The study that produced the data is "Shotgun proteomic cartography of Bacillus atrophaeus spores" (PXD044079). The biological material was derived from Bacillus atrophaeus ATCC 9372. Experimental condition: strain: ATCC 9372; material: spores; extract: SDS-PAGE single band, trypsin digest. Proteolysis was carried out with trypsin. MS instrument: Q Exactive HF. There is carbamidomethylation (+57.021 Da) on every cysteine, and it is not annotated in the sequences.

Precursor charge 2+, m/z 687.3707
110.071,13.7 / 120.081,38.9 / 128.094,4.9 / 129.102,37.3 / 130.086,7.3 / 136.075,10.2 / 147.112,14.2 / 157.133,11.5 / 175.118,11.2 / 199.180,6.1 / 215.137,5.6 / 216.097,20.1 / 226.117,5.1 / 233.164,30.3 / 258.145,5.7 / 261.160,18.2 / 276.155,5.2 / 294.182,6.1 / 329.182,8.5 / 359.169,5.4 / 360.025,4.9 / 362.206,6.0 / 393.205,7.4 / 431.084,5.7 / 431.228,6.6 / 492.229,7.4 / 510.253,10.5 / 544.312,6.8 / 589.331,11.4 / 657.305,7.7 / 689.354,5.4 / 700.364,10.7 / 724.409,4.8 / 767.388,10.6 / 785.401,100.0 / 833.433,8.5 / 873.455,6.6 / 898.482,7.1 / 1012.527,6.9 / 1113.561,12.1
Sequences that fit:
* FLTNLPPVTDEK	0.99
Elemental formula: C63H100N14O20 | Monoisotopic mass: 1372.7238 Da | Precursor mass error: +2.2 ppm | Share of listed intensity explained: 71% | Cleavages seen: 7 of 11 | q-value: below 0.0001 | Species: Bacillus atrophaeus | Neutral mass: 1372.727 Da | Residues whose order the peaks leave open: F1-L2, P6-V8, T9-D10
Assignments:
110.071,13.7 = ? / 120.081,38.9 = F immonium / 128.094,4.9 = ? / 129.102,37.3 = y1-H2O / 130.086,7.3 = y1-NH3 / 136.075,10.2 = ? / 147.112,14.2 = y1 / 157.133,11.5 = ? / 175.118,11.2 = ? / 199.180,6.1 = ? / 215.137,5.6 = int LT / 216.097,20.1 = int TN / 226.117,5.1 = ? / 233.164,30.3 = a2 / 258.145,5.7 = y2-H2O / 261.160,18.2 = b2 / 276.155,5.2 = y2 / 294.182,6.1 = int PPV / 329.182,8.5 = int LTN / 359.169,5.4 = ? / 360.025,4.9 = ? / 362.206,6.0 = b3 / 393.205,7.4 = y7²⁺ / 431.084,5.7 = ? / 431.228,6.6 = ? / 492.229,7.4 = y4 / 510.253,10.5 = int PPVTD / 544.312,6.8 = ? / 589.331,11.4 = b5 / 657.305,7.7 = ? / 689.354,5.4 = ? / 700.364,10.7 = ? / 724.409,4.8 = ? / 767.388,10.6 = y7-H2O / 785.401,100.0 = y7 / 833.433,8.5 = ? / 873.455,6.6 = ? / 898.482,7.1 = y8 / 1012.527,6.9 = y9 / 1113.561,12.1 = ?